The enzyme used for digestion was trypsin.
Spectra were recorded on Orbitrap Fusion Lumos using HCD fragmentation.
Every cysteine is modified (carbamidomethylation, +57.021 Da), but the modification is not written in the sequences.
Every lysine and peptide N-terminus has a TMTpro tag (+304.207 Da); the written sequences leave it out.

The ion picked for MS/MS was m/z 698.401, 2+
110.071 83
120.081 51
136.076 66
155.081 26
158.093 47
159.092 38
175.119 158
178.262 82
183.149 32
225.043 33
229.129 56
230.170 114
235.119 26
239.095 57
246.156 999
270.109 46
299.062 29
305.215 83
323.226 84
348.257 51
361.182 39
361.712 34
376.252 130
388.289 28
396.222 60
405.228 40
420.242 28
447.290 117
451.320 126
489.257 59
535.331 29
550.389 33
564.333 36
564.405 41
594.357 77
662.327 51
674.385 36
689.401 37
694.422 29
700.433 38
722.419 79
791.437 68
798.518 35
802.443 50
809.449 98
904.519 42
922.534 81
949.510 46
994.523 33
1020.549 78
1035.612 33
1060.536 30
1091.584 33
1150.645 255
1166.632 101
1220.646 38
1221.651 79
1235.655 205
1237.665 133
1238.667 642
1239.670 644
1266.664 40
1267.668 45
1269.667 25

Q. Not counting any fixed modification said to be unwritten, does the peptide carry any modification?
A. None to report.

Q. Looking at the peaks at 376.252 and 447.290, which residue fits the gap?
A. Taking the difference yields 71.038, in agreement with alanine (A), residue mass 71.037.

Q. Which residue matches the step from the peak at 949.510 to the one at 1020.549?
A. Gap: 71.039 | Match: alanine (A) | Residue mass: 71.037

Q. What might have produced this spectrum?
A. AAFQSLLDAR
Est. probability: 0.99

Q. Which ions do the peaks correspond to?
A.
y1 +R: 175.119
y2 +A: 246.156
y3 +D: 361.182
y6 +SLL: 674.385
y7 +Q: 802.443
y8 +F: 949.510
y9 +A: 1020.549
b1 +A: 376.252
b2 +A: 447.290
b3 +F: 594.357
b4 +Q: 722.419
b5 +S: 809.449
b6 +L: 922.534
b7 +L: 1035.612
b8 +D: 1150.645
y1-NH3: 158.093
y2-NH3: 229.129
b5-H2O: 791.437
b6-H2O: 904.519
a1: 348.257
a4: 694.422
p-H2O²⁺: 689.401
imm(F): 120.081
intact tag: 305.215

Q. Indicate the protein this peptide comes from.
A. COMM domain-containing protein 3 (Commd3, Q63829), residues 31 to 40.

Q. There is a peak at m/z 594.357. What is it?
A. That's b3 at m/z 594.357, in other words the first 3 residues (AAF), charge 1+.

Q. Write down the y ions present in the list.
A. y1, y2, y3, y6, y7, y8 and y9.

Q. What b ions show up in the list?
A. b1, b2, b3, b4, b5, b6, b7 and b8.